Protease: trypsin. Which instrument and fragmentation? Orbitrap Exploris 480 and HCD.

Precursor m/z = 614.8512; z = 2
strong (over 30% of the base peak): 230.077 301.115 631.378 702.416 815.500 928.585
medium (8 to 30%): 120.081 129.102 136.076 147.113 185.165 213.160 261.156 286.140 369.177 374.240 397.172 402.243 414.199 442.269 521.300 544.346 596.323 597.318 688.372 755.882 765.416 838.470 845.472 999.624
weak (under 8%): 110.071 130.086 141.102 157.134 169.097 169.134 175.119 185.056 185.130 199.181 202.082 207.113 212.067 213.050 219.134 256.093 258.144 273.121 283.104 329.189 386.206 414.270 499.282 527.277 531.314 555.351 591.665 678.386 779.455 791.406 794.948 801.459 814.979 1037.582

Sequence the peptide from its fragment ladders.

With a charge of 2+, the precursor at m/z 614.8512 amounts to 1227.688 Da as a neutral molecule.

y fragments, read from the C-terminus, starting with one water and one proton (19.018):
y1 147.113: +128.095 = K
y2 261.156: +114.043 = N
y3 374.240: +113.084 = L/I
y5 544.346: +170.106 = a mass that would fit A + V, or G + L/I
y6 631.378: +87.032 = S
y7 702.416: +71.038 = A
y8 815.500: +113.084 = L/I
y9 928.585: +113.085 = L/I
y10 999.624: +71.039 = A
Last y ion to MH+: 229.07 = a mass that would fit D + N

b ions in order from the N-terminus, measured from a proton (1.007):
b2 230.077: +229.070 = a mass that would fit D + N
b3 301.115: +71.038 = A
b4 414.199: +113.084 = L/I

Together the steps give <gap 229.070>ALLAS<gap 170.106>LNK, with each open stretch written as its mass. Leu and Ile weigh the same, so both are written L.

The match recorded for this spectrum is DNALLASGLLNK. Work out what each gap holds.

The gap of 229.070 is DN, calculated 229.070.
The gap of 170.106 is GL, calculated 170.106.
The peptide's calculated mass is 1227.682 Da.

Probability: 99%
Ion assignments:
- 147.113: y1
- 261.156: y2
- 374.240: y3
- 544.346: y5
- 631.378: y6
- 702.416: y7
- 815.500: y8
- 928.585: y9
- 999.624: y10
- 230.077: b2
- 301.115: b3
- 414.199: b4
- 129.102: y1-H2O
- 130.086: y1-NH3
- 212.067: b2-H2O
- 213.050: b2-NH3
- 283.104: b3-H2O
- 397.172: b4-NH3
- 202.082: a2
- 273.121: a3
- 386.206: a4
- 157.134: AL-CO internal
- 185.130: AL internal
- 258.144: SGL internal